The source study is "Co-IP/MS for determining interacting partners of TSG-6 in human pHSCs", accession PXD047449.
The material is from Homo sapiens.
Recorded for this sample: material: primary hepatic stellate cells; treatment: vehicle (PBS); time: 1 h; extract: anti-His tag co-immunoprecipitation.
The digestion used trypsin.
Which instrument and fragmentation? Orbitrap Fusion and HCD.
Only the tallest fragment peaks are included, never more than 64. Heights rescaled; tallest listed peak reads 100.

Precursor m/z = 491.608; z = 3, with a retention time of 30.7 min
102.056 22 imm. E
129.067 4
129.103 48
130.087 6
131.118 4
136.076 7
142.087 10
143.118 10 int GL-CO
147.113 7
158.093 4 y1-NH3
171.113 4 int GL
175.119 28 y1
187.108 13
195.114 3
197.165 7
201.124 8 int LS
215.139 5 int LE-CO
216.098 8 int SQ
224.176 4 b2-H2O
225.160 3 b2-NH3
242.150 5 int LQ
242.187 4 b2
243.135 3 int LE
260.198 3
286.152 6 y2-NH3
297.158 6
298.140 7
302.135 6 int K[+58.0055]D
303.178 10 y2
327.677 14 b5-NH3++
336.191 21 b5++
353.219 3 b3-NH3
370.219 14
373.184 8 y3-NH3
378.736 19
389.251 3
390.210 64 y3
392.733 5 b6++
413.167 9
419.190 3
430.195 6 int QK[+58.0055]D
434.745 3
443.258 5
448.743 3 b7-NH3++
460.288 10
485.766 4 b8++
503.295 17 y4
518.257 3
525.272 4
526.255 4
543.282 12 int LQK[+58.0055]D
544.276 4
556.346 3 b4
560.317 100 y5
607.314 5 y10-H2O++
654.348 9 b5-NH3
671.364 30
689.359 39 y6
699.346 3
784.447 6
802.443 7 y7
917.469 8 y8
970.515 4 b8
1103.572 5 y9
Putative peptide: KLQK[+58.0055]DLEGLSQR, 75%
Precursor neutral mass: 1471.802 Da